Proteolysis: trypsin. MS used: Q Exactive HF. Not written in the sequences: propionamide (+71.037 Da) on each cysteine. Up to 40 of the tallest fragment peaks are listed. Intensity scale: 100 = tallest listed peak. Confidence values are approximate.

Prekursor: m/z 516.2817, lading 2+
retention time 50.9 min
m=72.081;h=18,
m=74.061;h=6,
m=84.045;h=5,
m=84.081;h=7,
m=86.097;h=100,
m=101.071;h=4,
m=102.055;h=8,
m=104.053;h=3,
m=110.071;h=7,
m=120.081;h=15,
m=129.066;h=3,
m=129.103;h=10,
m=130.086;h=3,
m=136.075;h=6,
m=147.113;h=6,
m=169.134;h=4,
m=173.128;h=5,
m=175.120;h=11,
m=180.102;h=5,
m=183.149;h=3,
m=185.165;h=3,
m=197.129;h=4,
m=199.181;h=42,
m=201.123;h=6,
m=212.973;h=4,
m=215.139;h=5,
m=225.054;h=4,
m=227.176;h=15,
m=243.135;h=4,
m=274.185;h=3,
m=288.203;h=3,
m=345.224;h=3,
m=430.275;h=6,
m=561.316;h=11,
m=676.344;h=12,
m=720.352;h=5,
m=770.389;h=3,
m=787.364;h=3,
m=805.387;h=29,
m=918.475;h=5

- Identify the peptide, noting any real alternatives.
  LLEDMGVVR
Match confidence: 99%
Lower-ranked matches: none found

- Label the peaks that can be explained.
  immonium V: 72.081
immonium E-H2O: 84.045
immonium L/I: 86.097
immonium E: 102.055
immonium M: 104.053
y1: 175.120
a2: 199.181
int. LE-CO: 215.139
b2: 227.176
int. LE: 243.135
y2: 274.185
y4: 430.275
y5: 561.316
y6: 676.344
y7-H2O: 787.364
y7: 805.387
y8: 918.475

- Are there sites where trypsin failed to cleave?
  Zero missed sites.

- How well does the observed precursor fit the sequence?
  The theoretical value, m/z 516.2813, yields a relative error of +0.7 ppm.

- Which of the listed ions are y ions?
  y1, y2, y4, y5, y6, y7 and y8.

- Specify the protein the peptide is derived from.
  RNA-directed DNA polymerase (EXOC3L2, A0AAA9RVT1), residues 323 to 331.